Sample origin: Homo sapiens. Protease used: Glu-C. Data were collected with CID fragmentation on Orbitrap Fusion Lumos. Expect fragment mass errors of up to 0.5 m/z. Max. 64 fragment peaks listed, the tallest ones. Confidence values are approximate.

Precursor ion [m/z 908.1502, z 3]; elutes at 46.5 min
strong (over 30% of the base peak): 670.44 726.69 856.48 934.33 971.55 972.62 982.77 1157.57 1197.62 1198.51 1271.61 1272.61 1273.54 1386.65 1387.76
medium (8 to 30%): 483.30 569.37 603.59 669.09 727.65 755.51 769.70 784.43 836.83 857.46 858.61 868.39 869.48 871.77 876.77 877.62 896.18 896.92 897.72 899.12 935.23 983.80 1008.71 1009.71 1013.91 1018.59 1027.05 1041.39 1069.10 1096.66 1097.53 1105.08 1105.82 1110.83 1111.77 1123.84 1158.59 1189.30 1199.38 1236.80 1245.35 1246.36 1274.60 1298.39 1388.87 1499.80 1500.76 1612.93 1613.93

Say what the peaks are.
569.37: y5, 670.44: y6, 856.48: y8, 971.55: y9, 1157.57: y10, 1271.61: y11, 1386.65: y12, 1499.80: y13, 1612.93: y14, 1041.39: y18^2, 1105.08: y19^2, 1197.62: y21^2, 836.83: y22^3, 755.51: b8, 869.48: b9, 982.77: b10, 1110.83: b11, 669.09: b13^2, 726.69: b14^2, 876.77: b16^2, 934.33: b17^2, 1027.05: b19^2, 603.59: b12-18^2, 1245.35: b23^2 or y22-18^2, 857.46: y8 isotope, 972.62: y9 isotope, 983.80: b10 isotope, 1158.59: y10 isotope, 1272.61: y11 isotope, 1387.76: y12 isotope, 1500.76: y13 isotope, 1613.93: y14 isotope

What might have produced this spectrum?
{"GSALGKQLNLKLLDNWDSVTSTFSK": "near certain"}

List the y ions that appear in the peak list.
y5, y6, y8, y9, y10, y11, y12, y13, y14, y18, y19, y21 and y22.

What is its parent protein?
Apolipoprotein A-I (APOA1, P02647), residues 59 to 83.

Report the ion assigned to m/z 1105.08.
m/z 1105.08: y19^2, the last 19 residues (QLNLKLLDNWDSVTSTFSK), charge 2+.

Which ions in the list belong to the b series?
b8, b9, b10, b11, b13, b14, b16, b17 and b19.